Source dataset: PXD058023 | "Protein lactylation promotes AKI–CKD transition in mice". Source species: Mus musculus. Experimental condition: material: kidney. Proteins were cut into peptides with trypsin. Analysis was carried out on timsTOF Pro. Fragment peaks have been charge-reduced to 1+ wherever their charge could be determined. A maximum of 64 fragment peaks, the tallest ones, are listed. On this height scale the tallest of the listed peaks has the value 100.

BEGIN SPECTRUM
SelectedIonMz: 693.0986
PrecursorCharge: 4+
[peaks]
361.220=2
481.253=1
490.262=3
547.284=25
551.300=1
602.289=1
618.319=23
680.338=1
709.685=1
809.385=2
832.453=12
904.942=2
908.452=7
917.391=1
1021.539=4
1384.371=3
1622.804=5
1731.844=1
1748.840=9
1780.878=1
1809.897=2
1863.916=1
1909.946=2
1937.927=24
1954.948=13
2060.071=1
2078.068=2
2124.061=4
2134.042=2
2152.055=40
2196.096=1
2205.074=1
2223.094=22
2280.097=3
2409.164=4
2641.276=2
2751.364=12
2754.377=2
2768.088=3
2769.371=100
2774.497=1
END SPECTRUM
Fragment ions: 361.220 (y3+), 490.262 (y4+), 547.284 (y5+), 618.319 (y6+), 832.453 (y7+), 481.253 (y8++), 1748.840 (y14+), 2641.276 (y21+), 551.300 (b4+), 680.338 (b5+), 809.385 (b6+), 908.452 (b7+), 1021.539 (b8+), 1622.804 (b13+), 904.942 (b14++), 1937.927 (b15+), 2152.055 (b16+), 2223.094 (b17+), 2280.097 (b18+), 2409.164 (b19+), 2134.042 (b16-H2O+), 2205.074 (b17-H2O+), 2124.061 (a16+), 2769.371 (precursor+)
Candidate peptides: {"KFFQEEVIPHHTEWEK(+86.04)AGEVSR": "probable"}
PTMs: hydroxyisobutyrylation on K16; Molecular formula: C126H185N33O38; Theoretical neutral mass: 2768.3558 Da; Mass error: +3.4 ppm; Share of listed intensity explained: 86%; Cleavages seen: 13 of 21; Source protein: Long-chain specific acyl-CoA dehydrogenase, mitochondrial (Acadl, P51174)